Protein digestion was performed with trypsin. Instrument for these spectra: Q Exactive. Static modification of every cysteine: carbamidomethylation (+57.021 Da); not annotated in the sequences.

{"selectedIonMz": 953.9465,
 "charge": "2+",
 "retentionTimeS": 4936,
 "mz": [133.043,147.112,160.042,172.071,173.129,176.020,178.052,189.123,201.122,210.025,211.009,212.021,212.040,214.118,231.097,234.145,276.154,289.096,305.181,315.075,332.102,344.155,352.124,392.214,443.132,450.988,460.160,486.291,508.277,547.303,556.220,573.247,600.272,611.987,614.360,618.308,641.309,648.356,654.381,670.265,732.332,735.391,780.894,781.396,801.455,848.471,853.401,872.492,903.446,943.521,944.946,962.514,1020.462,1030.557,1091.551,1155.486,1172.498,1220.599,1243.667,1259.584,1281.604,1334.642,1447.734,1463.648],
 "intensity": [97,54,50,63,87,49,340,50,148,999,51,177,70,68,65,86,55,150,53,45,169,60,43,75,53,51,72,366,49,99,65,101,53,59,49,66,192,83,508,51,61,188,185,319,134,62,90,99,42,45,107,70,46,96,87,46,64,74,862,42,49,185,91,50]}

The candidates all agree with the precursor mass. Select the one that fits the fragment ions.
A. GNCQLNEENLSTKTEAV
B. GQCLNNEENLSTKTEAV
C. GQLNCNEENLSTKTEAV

Answer: A

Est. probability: 99%
Peak annotations: 133.043 (imm. C(cam)); 172.071 (b2+); 189.123 (y2+); 315.075 (b3-NH3+); 332.102 (b3+); 443.132 (b4-NH3+); 460.160 (b4+); 547.303 (y5+); 556.220 (b5-NH3+); 573.247 (b5+); 648.356 (y6+); 670.265 (b6-NH3+); 735.391 (y7+); 848.471 (y8+); 944.946 (p-H2O++); 962.514 (y9+); 1091.551 (y10+); 1172.498 (b10+); 1220.599 (y11+); 1334.642 (y12+); 1447.734 (y13+)